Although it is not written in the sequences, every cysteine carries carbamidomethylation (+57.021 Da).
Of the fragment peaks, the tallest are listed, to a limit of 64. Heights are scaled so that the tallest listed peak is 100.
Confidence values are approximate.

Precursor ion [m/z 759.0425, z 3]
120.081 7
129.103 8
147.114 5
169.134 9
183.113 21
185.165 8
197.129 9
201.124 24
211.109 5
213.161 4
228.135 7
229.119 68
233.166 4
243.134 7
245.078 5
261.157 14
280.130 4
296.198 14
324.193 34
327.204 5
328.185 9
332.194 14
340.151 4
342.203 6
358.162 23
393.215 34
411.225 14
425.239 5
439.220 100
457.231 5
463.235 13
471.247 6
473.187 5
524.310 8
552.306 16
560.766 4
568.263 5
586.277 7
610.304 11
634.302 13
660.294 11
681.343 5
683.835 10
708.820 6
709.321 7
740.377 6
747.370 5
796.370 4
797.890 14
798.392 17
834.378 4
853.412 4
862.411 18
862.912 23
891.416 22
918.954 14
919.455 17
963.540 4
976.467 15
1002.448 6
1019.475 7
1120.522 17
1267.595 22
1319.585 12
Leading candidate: [Gln->pyro-Glu]-QVLDLEDLVFTQGSHFMANK [very high, 99%]
Modifications: cyclisation to pyroglutamate on the N-terminus | Theoretical neutral mass: 2274.0991 Da | Cleavages seen: 17 of 19 | Taxon: Homo sapiens | Order not shown by the fragments: Q1-V2, G13-S14
Ions assigned: b4 = 439.22; int. LD = 229.12; b3 = 324.19; int. LD-CO = 201.12; y15(2+) iso1 = 862.91; int. DLE = 358.16; y8 = 891.42; y11 = 1267.60; a2 = 183.11; y15(2+) = 862.41; y16(2+) iso1 = 919.46; y14(2+) iso1 = 798.39; y10 = 1120.52; b5 = 552.31; y17(2+) = 976.47; y14(2+) = 797.89; a3 = 296.20; y3 = 332.19; a4 = 411.23; y2 = 261.16; y16(2+) = 918.95; y11(2+) = 634.30; y4 = 463.24; y5 = 610.30; y12(2+) = 683.84; int. VLD = 328.19; y1-H2O = 129.10; a5 = 524.31; int. VL-CO = 185.17; y9 = 1019.48; int. LE = 243.13; Imm-F = 120.08; y13(2+) = 740.38; int. LDLE = 471.25; int. LDL = 342.20; y9-NH3 = 1002.45; b2 = 211.11; y1 = 147.11; int. DLED = 473.19; int. EDLV = 457.23; y6 = 747.37; b6 = 681.34; int. ED = 245.08; y10(2+) = 560.77; y15-H2O(2+) = 853.41; b7 = 796.37; int. VL = 213.16; int. DLE-H2O = 340.15

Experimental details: Sample source (organism): Homo sapiens. The sample was digested using trypsin. Peptide fragmentation: HCD.